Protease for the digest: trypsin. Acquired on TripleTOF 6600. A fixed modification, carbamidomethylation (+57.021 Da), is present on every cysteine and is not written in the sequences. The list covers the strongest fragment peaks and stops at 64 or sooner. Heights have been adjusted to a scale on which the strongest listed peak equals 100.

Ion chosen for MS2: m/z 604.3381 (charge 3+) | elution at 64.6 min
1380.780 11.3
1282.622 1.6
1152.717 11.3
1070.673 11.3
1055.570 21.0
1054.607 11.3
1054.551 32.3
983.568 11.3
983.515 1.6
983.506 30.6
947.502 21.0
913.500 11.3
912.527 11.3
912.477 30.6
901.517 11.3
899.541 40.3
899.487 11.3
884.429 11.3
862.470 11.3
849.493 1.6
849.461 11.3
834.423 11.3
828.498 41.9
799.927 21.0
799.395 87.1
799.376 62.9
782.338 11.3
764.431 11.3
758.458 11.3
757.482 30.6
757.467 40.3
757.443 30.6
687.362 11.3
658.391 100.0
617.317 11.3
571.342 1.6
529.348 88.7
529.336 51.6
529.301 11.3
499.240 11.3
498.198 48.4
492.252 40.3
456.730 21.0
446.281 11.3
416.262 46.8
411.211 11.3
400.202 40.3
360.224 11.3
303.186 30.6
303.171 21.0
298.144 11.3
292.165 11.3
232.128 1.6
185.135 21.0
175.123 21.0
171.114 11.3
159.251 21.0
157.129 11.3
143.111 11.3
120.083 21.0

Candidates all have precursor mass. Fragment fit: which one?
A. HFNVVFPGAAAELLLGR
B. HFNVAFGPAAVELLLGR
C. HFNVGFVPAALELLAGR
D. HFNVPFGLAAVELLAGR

Best fit: D
Compare the matched b and y ions: 1 for A, 1 for B, 6 for C and 17 for D.

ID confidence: secure, 99%
Fragment matches: y1 = 175.123, y3 = 303.171, y4 = 416.262, y5 = 529.348, y6 = 658.391, y7 = 757.467, y8 = 828.498, y9 = 899.541, b5++ = 298.144, b7 = 799.395, b7++ = 400.202, b8 = 912.477, b8++ = 456.730, b9 = 983.506, b9++ = 492.252, b10 = 1054.551, b12 = 1282.622, b7-NH3 = 782.338, internal-GL = 171.114, F immonium = 120.083, y7 isotope = 758.458, b10 isotope = 1055.570